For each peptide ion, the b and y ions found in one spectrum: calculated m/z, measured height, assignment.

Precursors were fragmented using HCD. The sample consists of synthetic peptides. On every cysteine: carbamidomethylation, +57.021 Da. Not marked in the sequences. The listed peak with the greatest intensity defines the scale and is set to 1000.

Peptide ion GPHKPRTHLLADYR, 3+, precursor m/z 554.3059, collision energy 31
155.081 / 39 = b2
175.119 / 44 = y1
292.140 / 134 = b3
337.198 / 8 = b6++
338.182 / 1000 = y2
420.235 / 54 = b4
453.209 / 7 = y3
456.252 / 53 = b8++
494.764 / 5 = y8++
512.794 / 89 = b9++
524.246 / 45 = y4
569.336 / 61 = b10++
572.815 / 5 = y9++
604.854 / 26 = b11++
621.341 / 515 = y10++
637.330 / 79 = y5
662.368 / 547 = b12++
685.389 / 332 = y11++
750.414 / 43 = y6
753.918 / 229 = y12++
887.473 / 15 = y7
911.496 / 12 = b8
988.521 / 10 = y8

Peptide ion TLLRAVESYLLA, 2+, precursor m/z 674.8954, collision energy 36
203.139 / 267 = y2
215.139 / 49 = b2
392.240 / 31 = b7++
484.324 / 30 = b4
555.361 / 26 = b5
654.430 / 38 = b6
783.472 / 186 = b7
870.504 / 457 = b8
1033.568 / 1000 = b9
1146.652 / 609 = b10

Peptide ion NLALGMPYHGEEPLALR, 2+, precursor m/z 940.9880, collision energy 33
175.119 / 128 = y1
228.134 / 447 = b2
299.171 / 383 = b3
359.240 / 25 = y3
412.255 / 25 = b4
469.277 / 131 = b5
511.275 / 242 = y9++
569.377 / 265 = y5
600.317 / 50 = b6
641.333 / 341 = y11++
698.420 / 109 = y6
706.853 / 71 = y12++
735.364 / 122 = y13++
791.906 / 123 = y14++
827.424 / 145 = y15++
883.967 / 25 = y16++
884.484 / 410 = y8
997.492 / 24 = b9
1021.543 / 222 = y9
1184.606 / 69 = y10
1281.659 / 1000 = y11
1312.599 / 20 = b12
1412.699 / 56 = y12
1469.721 / 247 = y13
1582.805 / 28 = y14
1653.842 / 20 = y15

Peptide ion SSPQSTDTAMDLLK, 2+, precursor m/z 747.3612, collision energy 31
147.113 / 130 = y1
175.071 / 39 = b2
260.197 / 97 = y2
373.281 / 107 = y3
400.183 / 29 = b4
488.308 / 61 = y4
611.803 / 19 = y11++
619.348 / 78 = y5
660.329 / 1000 = y12++
690.385 / 71 = y6
703.845 / 19 = y13++
791.433 / 164 = y7
906.460 / 169 = y8
1007.508 / 260 = y9
1094.540 / 769 = y10
1222.598 / 124 = y11
1319.651 / 87 = y12

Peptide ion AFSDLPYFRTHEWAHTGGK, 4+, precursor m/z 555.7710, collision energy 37
131.081 / 49 = y3++
147.113 / 498 = y1
204.134 / 179 = y2
219.113 / 349 = b2
261.156 / 319 = y3
362.203 / 618 = y4
443.214 / 48 = y8++
476.237 / 52 = y12+++
499.262 / 377 = y5
511.744 / 45 = y9++
550.928 / 47 = b13+++
562.943 / 431 = y14+++
570.299 / 271 = y6
640.318 / 90 = y11++
668.328 / 48 = b11++
713.852 / 375 = y12++
756.379 / 304 = y7
795.384 / 452 = y13++
843.910 / 1000 = y14++
885.421 / 105 = y8
900.452 / 65 = y15++
1123.528 / 49 = y10

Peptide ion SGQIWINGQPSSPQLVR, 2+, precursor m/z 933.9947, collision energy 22
175.119 / 82 = y1
273.119 / 169 = b3
274.187 / 19 = y2
386.203 / 174 = b4
572.283 / 227 = b5
612.383 / 205 = y5
685.367 / 212 = b6
699.415 / 31 = y6
741.397 / 202 = y13++
797.939 / 21 = y14++
856.431 / 33 = b8
883.500 / 1000 = y8
984.490 / 299 = b9
1011.558 / 67 = y9
1068.580 / 238 = y10
1182.623 / 464 = y11
1255.607 / 79 = b12
1295.707 / 243 = y12
1481.786 / 231 = y13
1692.870 / 61 = b16

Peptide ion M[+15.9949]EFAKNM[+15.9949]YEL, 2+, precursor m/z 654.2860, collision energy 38
132.102 / 552 = y1
277.085 / 1000 = b2
369.168 / 54 = b6++
407.194 / 75 = y6++
424.154 / 798 = b3
424.208 / 74 = y3
442.686 / 105 = b7++
495.191 / 211 = b4
623.286 / 110 = b5
737.329 / 315 = b6
813.381 / 104 = y6
884.364 / 183 = b7

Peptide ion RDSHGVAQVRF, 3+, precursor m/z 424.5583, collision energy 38
166.086 / 32 = y1
248.617 / 1000 = b4++
272.135 / 228 = b2
277.128 / 598 = b5++
322.187 / 56 = y2
326.662 / 65 = b6++
359.167 / 330 = b3
362.180 / 41 = b7++
421.256 / 82 = y3
426.210 / 20 = b8++
457.254 / 13 = y8++
496.226 / 84 = b4
549.314 / 146 = y4
553.248 / 261 = b5
620.352 / 495 = y5
652.316 / 17 = b6
719.420 / 83 = y6
723.353 / 14 = b7
776.441 / 180 = y7

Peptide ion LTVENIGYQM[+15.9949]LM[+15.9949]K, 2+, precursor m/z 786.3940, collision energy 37
147.113 / 259 = y1
215.139 / 1000 = b2
294.148 / 693 = y2
314.207 / 98 = b3
407.232 / 406 = y3
443.250 / 191 = b4
557.293 / 220 = b5
670.377 / 53 = b6
682.326 / 198 = y5
845.390 / 154 = y6
902.411 / 717 = y7
1015.495 / 145 = y8
1129.538 / 86 = y9
1258.581 / 61 = y10

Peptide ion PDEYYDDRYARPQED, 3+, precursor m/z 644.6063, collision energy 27
134.045 / 7 = y1
213.087 / 221 = b2
342.130 / 131 = b3
488.199 / 29 = y4
505.193 / 53 = b4
517.754 / 122 = y8++
527.709 / 10 = b8++
575.268 / 692 = y9++
632.781 / 67 = y10++
668.256 / 14 = b5
714.313 / 206 = y11++
722.810 / 9 = b11++
783.283 / 119 = b6
795.845 / 286 = y12++
835.366 / 5 = b13++
860.366 / 592 = y13++
878.400 / 21 = y7
898.310 / 8 = b7
899.887 / 13 = b14++
917.879 / 1000 = y14++

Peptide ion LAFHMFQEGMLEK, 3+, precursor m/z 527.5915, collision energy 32
147.113 / 554 = y1
185.128 / 483 = b2
235.132 / 19 = b4++
276.155 / 542 = y2
374.186 / 65 = b6++
389.239 / 569 = y3
438.215 / 47 = b7++
469.256 / 250 = b4
520.280 / 232 = y4
531.247 / 41 = b9++
577.301 / 1000 = y5
600.296 / 372 = b5
625.289 / 969 = y10++
698.823 / 376 = y11++
706.344 / 852 = y6
734.342 / 652 = y12++
747.365 / 450 = b6
834.403 / 226 = y7
875.423 / 137 = b7
981.471 / 612 = y8
1061.487 / 82 = b9
1112.511 / 717 = y9
1192.528 / 66 = b10
1249.570 / 54 = y10